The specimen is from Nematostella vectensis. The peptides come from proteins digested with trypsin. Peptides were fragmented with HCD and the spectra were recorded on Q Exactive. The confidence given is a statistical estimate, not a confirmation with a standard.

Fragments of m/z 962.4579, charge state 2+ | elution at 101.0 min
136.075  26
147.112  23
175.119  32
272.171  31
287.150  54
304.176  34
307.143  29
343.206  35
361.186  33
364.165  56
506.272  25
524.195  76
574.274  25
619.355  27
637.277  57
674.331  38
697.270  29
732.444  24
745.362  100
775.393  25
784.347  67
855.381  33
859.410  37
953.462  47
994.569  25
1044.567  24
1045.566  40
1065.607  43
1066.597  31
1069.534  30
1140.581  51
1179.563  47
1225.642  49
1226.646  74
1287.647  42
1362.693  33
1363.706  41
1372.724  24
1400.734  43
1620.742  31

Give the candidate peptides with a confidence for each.
- FRPTQDNPLAFLC[Carbamidomethyl]GC[Carbamidomethyl]K: strong

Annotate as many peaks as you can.
147.112: y1 +K | 307.143: y2 +C[Carbamidomethyl] | 364.165: y3 +G | 524.195: y4 +C[Carbamidomethyl] | 637.277: y5 +L | 784.347: y6 +F | 855.381: y7 +A | 1179.563: y10 +NPL | 1620.742: y14 | 304.176: b2 +FR | 745.362: b6 | 859.410: b7 +N | 1069.534: b9 +PL | 1140.581: b10 +A | 1287.647: b11 +F | 1400.734: b12 +L | 287.150: b2-17 | 953.462: prec-18^2

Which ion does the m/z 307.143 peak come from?
Assignment for m/z 307.143: y2, i.e. the last 2 residues (CK), charge 1+.